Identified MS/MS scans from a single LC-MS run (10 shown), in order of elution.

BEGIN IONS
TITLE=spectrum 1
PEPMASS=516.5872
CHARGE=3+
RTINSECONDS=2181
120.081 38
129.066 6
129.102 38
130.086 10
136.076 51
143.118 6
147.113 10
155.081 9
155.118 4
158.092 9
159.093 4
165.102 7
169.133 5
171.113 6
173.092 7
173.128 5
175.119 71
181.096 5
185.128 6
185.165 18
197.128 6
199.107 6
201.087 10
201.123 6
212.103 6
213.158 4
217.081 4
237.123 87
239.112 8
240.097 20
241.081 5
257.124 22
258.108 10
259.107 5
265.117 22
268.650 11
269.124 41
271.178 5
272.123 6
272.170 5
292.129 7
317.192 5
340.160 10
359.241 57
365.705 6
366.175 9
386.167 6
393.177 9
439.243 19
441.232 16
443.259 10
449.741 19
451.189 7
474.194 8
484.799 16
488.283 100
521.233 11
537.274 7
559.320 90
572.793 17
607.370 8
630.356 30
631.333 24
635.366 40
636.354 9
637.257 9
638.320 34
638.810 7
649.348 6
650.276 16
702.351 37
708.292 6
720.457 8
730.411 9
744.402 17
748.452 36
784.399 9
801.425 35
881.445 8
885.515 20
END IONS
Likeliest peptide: TYQQEPGNAAEALR
Chance of being right: 0.99
Formula: C65H102N20O24
Monoisotopic mass: 1546.7376 Da
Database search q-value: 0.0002
Observed mass: 1546.740 Da
Explained peaks:
Y immonium 136.076
internal PG 155.081
y1-NH3 158.092
internal AE-CO 173.092
y1 175.119
internal AL 185.128
internal AE 201.087
a2 237.123
internal QE-H2O 240.097
internal QQ 257.124
internal QE 258.108
b2 265.117
internal PGN 269.124
y2-NH3 271.178
internal AAE 272.123
internal YQ 292.129
internal PGNA 340.160
y3 359.241
internal QQE 386.167
b3 393.177
y9-NH3++ 441.232
y9++ 449.741
y4 488.283
b4 521.233
y5 559.320
y6 630.356
b5 650.276
y7 744.402
y8-NH3 784.399
y8 801.425
y9-NH3 881.445

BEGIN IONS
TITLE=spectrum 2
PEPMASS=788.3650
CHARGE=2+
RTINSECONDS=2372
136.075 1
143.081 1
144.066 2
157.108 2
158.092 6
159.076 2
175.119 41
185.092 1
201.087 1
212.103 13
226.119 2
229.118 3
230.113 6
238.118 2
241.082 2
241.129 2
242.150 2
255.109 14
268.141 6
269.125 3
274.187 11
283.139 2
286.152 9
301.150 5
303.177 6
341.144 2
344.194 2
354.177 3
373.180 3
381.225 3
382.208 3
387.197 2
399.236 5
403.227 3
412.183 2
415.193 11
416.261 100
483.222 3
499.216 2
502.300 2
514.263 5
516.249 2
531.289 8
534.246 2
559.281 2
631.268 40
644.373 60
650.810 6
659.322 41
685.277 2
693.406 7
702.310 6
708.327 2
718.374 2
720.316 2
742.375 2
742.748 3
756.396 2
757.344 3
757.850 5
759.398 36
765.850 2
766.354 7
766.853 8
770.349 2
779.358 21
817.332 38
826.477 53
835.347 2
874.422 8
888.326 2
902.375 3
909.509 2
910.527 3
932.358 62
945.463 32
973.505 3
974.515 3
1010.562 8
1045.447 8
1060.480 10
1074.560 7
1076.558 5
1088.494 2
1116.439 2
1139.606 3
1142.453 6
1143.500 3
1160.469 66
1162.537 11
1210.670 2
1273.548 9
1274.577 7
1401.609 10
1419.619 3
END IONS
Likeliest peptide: [Acetyl]-TDRTDADDLDLQR
Chance of being right: 0.99
Formula: C62H102N20O28
Monoisotopic mass: 1574.7172 Da
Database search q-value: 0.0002
Observed mass: 1574.715 Da
Explained peaks:
b1 144.066
y1-H2O 157.108
y1-NH3 158.092
y1 175.119
internal DL 229.118
b2-H2O 241.082
internal LQ 242.150
y2-NH3 286.152
y2 303.177
internal DRT 373.180
a3 387.197
y3-NH3 399.236
b3 415.193
y3 416.261
b4-NH3 499.216
y4-NH3 514.263
y4 531.289
b5 631.268
y5 644.373
y11-NH3++ 650.810
y11++ 659.322
b6-NH3 685.277
b6 702.310
y12-NH3++ 708.327
y6-NH3 742.375
y6 759.398
prec-H2O++ 779.358
b7 817.332
y7 874.422
b8 932.358
y8 945.463
b9 1045.447
y9 1060.480
b10-H2O 1142.453
b10 1160.469
b11 1273.548
b12 1401.609

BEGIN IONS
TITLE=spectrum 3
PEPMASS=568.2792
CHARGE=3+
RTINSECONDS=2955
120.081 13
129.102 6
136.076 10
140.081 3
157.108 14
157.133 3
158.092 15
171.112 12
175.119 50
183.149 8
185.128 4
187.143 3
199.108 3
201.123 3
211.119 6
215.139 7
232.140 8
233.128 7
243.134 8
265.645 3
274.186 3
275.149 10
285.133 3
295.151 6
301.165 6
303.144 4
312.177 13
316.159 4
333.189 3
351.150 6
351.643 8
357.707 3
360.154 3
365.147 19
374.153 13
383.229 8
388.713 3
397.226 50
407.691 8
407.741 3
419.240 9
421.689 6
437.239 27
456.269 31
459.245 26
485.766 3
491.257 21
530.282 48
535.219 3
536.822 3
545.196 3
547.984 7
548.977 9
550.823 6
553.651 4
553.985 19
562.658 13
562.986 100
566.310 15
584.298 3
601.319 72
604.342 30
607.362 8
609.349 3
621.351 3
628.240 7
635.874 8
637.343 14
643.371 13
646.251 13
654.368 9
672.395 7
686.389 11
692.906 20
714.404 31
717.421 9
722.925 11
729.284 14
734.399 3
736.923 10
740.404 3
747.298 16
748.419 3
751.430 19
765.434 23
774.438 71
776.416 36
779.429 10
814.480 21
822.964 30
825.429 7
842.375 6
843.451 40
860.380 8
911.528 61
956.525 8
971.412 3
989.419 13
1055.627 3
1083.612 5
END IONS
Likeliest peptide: TPGDM[Oxidation]QTIELAAFHR
Chance of being right: 0.99
Formula: C73H115N21O24S
Monoisotopic mass: 1701.8145 Da
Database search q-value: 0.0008
Observed mass: 1701.816 Da
Explained peaks:
F immonium 120.081
y1-H2O 157.108
y1-NH3 158.092
a2 171.112
y1 175.119
b2 199.108
y4++ 265.645
y2-NH3 295.151
y5++ 301.165
y2 312.177
y6++ 357.707
y3 459.245
y4 530.282
internal PGDM[Oxidation]Q 545.196
y5-NH3 584.298
y5 601.319
b6-H2O 628.240
b6 646.251
y6 714.404
b7-H2O 729.284
b7 747.298
y7-H2O 825.429
b8-H2O 842.375
y7 843.451
b8 860.380
y8 956.525
b9-H2O 971.412
b9 989.419

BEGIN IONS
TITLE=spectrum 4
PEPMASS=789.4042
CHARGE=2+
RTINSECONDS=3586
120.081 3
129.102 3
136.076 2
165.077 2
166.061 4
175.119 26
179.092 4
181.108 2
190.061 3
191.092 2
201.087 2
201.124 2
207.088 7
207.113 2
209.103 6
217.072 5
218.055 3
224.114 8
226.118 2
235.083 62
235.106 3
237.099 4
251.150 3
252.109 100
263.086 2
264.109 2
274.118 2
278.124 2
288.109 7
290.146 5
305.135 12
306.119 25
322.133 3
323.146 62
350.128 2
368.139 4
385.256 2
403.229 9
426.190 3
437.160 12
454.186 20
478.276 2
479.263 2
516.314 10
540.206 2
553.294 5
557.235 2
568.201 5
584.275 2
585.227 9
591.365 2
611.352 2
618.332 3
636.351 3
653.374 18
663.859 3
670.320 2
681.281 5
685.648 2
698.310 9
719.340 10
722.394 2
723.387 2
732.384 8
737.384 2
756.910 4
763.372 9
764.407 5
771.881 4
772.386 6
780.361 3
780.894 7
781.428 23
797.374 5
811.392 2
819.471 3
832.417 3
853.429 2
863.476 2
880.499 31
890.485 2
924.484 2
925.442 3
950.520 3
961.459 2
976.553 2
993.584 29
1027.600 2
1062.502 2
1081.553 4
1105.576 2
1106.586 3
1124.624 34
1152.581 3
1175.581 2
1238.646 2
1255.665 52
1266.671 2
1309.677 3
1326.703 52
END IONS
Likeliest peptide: NHAMMLVQHLLDR
Chance of being right: 0.99
Formula: C67H112N22O18S2
Monoisotopic mass: 1576.7966 Da
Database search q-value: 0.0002
Observed mass: 1576.794 Da
Explained peaks:
y1 175.119
internal HA-CO 181.108
internal HA 209.103
a2 224.114
b2-NH3 235.083
internal HL 251.150
b2 252.109
internal MM 263.086
y2 290.146
b3-H2O 305.135
b3-NH3 306.119
b3 323.146
y3 403.229
a4 426.190
b4-NH3 437.160
b4 454.186
internal LVQH 478.276
internal HLLD 479.263
y4 516.314
a5 557.235
b5-NH3 568.201
b5 585.227
y5-NH3 636.351
y5 653.374
y11++ 663.859
a6 670.320
b6-NH3 681.281
b6 698.310
y12++ 732.384
y6-NH3 764.407
prec-NH3++ 780.894
y6 781.428
b7 797.374
y7-NH3 863.476
y7 880.499
b8 925.442
y8-NH3 976.553
y8 993.584
b9 1062.502
y9 1124.624
b10 1175.581
y10-NH3 1238.646
y10 1255.665
y11-NH3 1309.677
y11 1326.703

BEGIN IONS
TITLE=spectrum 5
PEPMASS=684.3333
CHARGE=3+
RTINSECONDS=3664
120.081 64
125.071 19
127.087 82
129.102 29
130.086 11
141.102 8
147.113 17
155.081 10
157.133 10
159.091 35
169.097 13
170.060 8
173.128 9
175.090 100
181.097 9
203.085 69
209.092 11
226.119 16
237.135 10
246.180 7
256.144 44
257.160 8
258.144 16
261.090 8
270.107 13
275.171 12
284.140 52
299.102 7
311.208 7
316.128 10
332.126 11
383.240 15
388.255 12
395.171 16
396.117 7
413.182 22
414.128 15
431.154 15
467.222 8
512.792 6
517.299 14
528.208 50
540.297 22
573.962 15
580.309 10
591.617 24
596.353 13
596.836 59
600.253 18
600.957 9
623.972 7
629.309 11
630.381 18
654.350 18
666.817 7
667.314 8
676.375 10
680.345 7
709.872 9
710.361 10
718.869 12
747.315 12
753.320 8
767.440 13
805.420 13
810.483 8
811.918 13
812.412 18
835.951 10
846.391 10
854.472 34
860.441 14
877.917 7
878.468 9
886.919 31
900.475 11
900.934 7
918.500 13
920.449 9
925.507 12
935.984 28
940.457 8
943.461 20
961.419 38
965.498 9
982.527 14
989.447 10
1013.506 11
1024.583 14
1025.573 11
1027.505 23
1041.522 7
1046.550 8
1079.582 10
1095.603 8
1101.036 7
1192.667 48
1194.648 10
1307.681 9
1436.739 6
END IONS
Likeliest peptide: AMEPWEDPAGISHLEIQK
Chance of being right: 0.99
Formula: C91H139N23O29S
Monoisotopic mass: 2049.9830 Da
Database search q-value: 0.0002
Observed mass: 2049.978 Da
Explained peaks:
y1-H2O 129.102
y1-NH3 130.086
y1 147.113
W immonium 159.091
a2 175.090
b2 203.085
internal PAG 226.119
y2-H2O 257.160
y2-NH3 258.144
y2 275.171
b3 332.126
y3 388.255
internal EPW-H2O 395.171
internal EPW 413.182
internal WED 431.154
internal SHLE 467.222
y9++ 512.792
y4 517.299
internal PWED 528.208
y15+++ 573.962
y11++ 596.836
y5 630.381
y12++ 654.350
y13-H2O++ 709.872
y13-NH3++ 710.361
y13++ 718.869
y6 767.440
y14++ 811.918
y14++ iso1 812.412
y7 854.472
y15++ 860.441
y9 1024.583
y9 iso1 1025.573
y11 1192.667
y13 1436.739

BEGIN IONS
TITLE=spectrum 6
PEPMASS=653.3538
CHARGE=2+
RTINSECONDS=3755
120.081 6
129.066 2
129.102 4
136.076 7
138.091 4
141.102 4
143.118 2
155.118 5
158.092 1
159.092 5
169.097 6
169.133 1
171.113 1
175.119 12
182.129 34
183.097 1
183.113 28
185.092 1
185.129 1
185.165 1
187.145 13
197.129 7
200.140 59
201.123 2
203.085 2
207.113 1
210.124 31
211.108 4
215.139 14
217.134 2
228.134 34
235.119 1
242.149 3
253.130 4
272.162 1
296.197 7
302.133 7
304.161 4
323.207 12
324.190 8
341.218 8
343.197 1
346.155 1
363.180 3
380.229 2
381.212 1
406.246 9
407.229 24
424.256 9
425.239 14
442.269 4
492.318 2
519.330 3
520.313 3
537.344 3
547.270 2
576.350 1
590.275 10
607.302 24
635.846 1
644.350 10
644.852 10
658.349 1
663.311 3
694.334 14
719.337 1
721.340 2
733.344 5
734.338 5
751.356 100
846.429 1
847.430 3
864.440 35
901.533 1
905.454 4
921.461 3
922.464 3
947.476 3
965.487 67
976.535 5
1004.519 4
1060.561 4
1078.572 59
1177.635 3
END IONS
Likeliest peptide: QVITLGSPFGMR
Chance of being right: 0.99
Formula: C58H96N16O16S
Monoisotopic mass: 1304.6911 Da
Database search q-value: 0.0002
Observed mass: 1304.693 Da
Explained peaks:
F immonium 120.081
internal LG-CO 143.118
y1-NH3 158.092
internal LG 171.113
y1 175.119
internal SP 185.092
internal IT-CO 187.145
internal IT-H2O 197.129
a2 200.140
b2-H2O 210.124
b2-NH3 211.108
internal IT 215.139
b2 228.134
internal TLG 272.162
b3-H2O 323.207
b3-NH3 324.190
b3 341.218
y3-NH3 346.155
y3 363.180
b4-H2O 424.256
b4-NH3 425.239
b4 442.269
b5-H2O 537.344
y5-NH3 590.275
y5 607.302
prec-H2O++ 644.350
prec-H2O++ iso1 644.852
y6 694.334
y7-H2O 733.344
y7-H2O iso1 734.338
y7 751.356
y8-H2O 846.429
y8 864.440
y9-H2O 947.476
y9 965.487
y10-H2O 1060.561
y10 1078.572
y11 1177.635

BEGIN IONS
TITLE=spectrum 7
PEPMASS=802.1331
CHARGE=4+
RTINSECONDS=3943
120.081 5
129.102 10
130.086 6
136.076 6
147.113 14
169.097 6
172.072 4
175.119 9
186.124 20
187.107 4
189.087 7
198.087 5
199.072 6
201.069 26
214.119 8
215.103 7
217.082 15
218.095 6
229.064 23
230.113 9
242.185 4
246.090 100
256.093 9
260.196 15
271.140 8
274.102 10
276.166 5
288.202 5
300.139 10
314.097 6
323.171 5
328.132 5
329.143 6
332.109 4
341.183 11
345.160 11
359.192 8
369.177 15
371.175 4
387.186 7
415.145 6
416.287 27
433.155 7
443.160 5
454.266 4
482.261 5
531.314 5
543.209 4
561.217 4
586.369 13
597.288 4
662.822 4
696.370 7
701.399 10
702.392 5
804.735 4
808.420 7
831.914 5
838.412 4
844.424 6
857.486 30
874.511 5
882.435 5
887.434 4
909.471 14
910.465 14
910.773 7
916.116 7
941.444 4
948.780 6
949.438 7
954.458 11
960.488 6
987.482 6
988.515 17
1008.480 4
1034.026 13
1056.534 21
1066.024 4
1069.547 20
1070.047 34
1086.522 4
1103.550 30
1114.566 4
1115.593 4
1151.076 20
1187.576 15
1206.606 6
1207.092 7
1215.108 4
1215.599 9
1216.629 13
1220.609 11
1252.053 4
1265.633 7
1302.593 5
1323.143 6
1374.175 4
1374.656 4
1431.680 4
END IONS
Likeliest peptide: MNVDTDTQYAFTRPIAGHMFTNYDGVLK
Chance of being right: 0.99
Formula: C142H213N37O44S2
Monoisotopic mass: 3204.5009 Da
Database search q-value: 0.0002
Observed mass: 3204.503 Da
Explained peaks:
F immonium 120.081
y1-H2O 129.102
y1-NH3 130.086
Y immonium 136.076
y1 147.113
internal NV-CO 186.124
internal VD-CO 187.107
internal DT-CO 189.087
internal DT-H2O 199.072
internal NV 214.119
internal VD 215.103
internal DT 217.082
a2 218.095
b2-NH3 229.064
internal TQ 230.113
y2-H2O 242.185
b2 246.090
y2 260.196
internal DTD-H2O 314.097
b3-NH3 328.132
internal NVD 329.143
internal DTD 332.109
b3 345.160
y4 416.287
internal DTDT 433.155
b4-NH3 443.160
y5 531.314
y11++ 662.822
y7 808.420
y15++ 831.914
y23+++ 882.435
y8 909.471
y8 iso1 910.465
y24+++ 916.116
b17++ 941.444
y25+++ 954.458
y17++ 960.488
y26+++ 987.482
y18++ 1034.026
y9 1056.534
y19++ 1069.547
y19++ iso1 1070.047
y20++ 1151.076
y10 1187.576
y21++ 1215.108
y21++ iso1 1215.599
y22++ 1265.633
y23++ 1323.143

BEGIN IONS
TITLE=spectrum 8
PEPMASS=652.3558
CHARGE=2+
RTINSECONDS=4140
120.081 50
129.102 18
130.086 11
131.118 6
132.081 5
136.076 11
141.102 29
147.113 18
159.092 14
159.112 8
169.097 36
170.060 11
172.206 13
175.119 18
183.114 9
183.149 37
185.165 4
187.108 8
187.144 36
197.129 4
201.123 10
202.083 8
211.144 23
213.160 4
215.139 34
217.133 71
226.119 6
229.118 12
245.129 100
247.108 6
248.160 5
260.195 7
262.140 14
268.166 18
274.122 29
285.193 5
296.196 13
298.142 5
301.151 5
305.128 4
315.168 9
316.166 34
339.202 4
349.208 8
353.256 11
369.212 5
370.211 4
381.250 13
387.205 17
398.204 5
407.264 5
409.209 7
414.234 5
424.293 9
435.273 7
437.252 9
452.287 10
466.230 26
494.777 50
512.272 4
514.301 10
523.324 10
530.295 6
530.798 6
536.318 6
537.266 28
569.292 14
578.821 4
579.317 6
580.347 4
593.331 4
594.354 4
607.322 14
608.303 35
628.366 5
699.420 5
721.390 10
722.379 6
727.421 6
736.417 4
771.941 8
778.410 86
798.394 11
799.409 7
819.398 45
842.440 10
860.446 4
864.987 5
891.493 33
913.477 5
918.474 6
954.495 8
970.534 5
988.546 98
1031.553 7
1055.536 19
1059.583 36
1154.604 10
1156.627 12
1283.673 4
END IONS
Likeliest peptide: FPAPLGLAAGFDK
Chance of being right: 0.99
Formula: C63H94N14O16
Monoisotopic mass: 1302.6972 Da
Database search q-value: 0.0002
Observed mass: 1302.697 Da
Explained peaks:
F immonium 120.081
y1-H2O 129.102
y1-NH3 130.086
internal PA-CO 141.102
y1 147.113
internal PA 169.097
internal PL-CO 183.149
internal PL 211.144
a2 217.133
b2 245.129
y2 262.140
internal PLG 268.166
b3 316.166
internal APLG 339.202
internal PLGL 381.250
y3 409.209
internal PLGLA 452.287
y4 466.230
y10++ 494.777
internal PLGLAA 523.324
y11++ 530.295
y11++ iso1 530.798
y5 537.266
y12++ 578.821
y6 608.303
y7 721.390
y8 778.410
y9 891.493
y10-H2O 970.534
y10 988.546
y11 1059.583
y12 1156.627

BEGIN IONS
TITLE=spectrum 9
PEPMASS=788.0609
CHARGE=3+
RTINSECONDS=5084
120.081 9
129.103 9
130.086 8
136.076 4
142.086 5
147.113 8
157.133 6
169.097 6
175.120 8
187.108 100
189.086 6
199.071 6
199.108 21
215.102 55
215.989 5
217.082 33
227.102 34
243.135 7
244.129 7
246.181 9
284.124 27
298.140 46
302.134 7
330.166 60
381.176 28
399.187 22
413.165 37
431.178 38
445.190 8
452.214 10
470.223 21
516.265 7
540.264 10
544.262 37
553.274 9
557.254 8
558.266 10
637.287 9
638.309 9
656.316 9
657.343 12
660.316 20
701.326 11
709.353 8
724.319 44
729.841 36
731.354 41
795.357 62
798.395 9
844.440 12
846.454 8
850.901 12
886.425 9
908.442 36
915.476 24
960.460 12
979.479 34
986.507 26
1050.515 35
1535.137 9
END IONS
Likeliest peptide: DVSELLPEATASVAALASM[Oxidation]DEVK
Chance of being right: 0.99
Formula: C100H168N24O39S
Monoisotopic mass: 2361.1621 Da
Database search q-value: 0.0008
Observed mass: 2361.161 Da
Explained peaks:
y1-H2O 129.103
y1-NH3 130.086
y1 147.113
a2 187.108
internal SE-CO 189.086
internal SE-H2O 199.071
internal PE-CO 199.108
b2 215.102
internal SE 217.082
internal PE 227.102
internal EL 243.135
internal ATA 244.129
y2 246.181
b3-H2O 284.124
internal PEA 298.140
b3 302.134
internal SEL 330.166
internal PEAT 399.187
b4-H2O 413.165
b4 431.178
internal PEATA 470.223
a5 516.265
b5 544.262
internal PEATAS 557.254
y5 637.287
b6 657.343
y6-CH4SO 660.316
y6 724.319
y7-CH4SO 731.354
y7 795.357
y8-CH4SO 844.440
y8 908.442
y9-CH4SO 915.476
y9 979.479
y10-CH4SO 986.507
y10 1050.515

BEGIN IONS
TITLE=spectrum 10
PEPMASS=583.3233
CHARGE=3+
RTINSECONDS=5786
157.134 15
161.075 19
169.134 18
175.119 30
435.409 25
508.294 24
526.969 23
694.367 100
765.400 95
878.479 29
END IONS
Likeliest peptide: GMLTGPVTILAWSFVR
Chance of being right: 0.90
Formula: C82H130N20O20S
Monoisotopic mass: 1746.9491 Da
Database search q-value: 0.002
Observed mass: 1746.948 Da
Explained peaks:
a2 161.075
y1 175.119
y4 508.294
y5 694.367
y6 765.400
y7 878.479

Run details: Species: Mycobacterium tuberculosis TBR27. Membrane fractions pelleted, SDS-PAGE short run, in-gel trypsin digestion; nanoLC on C18 column, 150 min gradient, Q Exactive DDA, HCD. The sample: material: inner membrane domain fraction; medium: Middlebrook 7H9 with OADC. Protein digestion was performed with trypsin. Instrument: Q Exactive.